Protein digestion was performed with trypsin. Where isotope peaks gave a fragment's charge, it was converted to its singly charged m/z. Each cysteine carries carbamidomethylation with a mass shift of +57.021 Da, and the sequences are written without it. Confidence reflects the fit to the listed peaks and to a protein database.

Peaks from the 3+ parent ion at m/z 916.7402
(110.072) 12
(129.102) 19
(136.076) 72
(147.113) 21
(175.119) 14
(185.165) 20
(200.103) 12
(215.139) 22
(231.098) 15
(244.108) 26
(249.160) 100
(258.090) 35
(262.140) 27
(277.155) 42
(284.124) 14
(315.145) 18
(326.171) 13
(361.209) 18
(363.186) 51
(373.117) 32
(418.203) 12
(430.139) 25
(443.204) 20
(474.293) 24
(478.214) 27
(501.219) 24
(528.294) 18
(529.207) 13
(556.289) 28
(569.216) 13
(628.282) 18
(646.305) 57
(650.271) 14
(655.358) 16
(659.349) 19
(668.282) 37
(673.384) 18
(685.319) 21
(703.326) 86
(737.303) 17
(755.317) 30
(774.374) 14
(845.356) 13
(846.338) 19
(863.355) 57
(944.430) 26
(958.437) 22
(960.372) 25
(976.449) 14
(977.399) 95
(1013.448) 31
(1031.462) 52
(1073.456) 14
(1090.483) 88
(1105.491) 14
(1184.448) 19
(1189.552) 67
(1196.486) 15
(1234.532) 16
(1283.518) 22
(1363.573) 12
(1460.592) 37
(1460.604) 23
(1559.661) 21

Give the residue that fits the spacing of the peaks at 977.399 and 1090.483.
The match is leucine or isoleucine (L/I): gap 113.084, residue mass 113.084.

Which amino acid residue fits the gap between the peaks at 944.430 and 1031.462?
The gap amounts to 87.032; the matching residue is serine (S) at residue mass 87.032.

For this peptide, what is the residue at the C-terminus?
That is lysine (K).

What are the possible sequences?
* YISPSHCVSPCDGVVLNCGPADTDK (99%)

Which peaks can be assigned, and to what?
a2 at 249.160 | y9 at 977.399 | y10 at 1090.483 | y7 at 703.326 | imm Y at 136.076 | y11 at 1189.552 | y8 at 863.355 | y6 at 646.305 | b9 at 1031.462 | y3 at 363.186 | b2 at 277.155 | internal PSHCVS at 668.282 | b13 at 1460.592 | internal PC at 258.090 | internal PCD at 373.117 | b9-H2O at 1013.448 | y4 at 478.214 | y2 at 262.140 | b8 at 944.430 | y9-NH3 at 960.372 | internal PCDG at 430.139 | y1 at 147.113 | b14 at 1559.661 | y1-H2O at 129.102 | y6-NH3^2+ at 315.145 | y4-NH3^2+ at 231.098 | y10-NH3 at 1073.456 | internal PAD at 284.124 | internal PCDGV at 529.207 | b7 at 845.356 | imm H at 110.072

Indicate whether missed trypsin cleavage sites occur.
The peptide contains none.

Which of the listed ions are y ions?
y1, y2, y3, y4, y6, y7, y8, y9, y10 and y11.

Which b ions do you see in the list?
b2, b7, b8, b9, b13 and b14.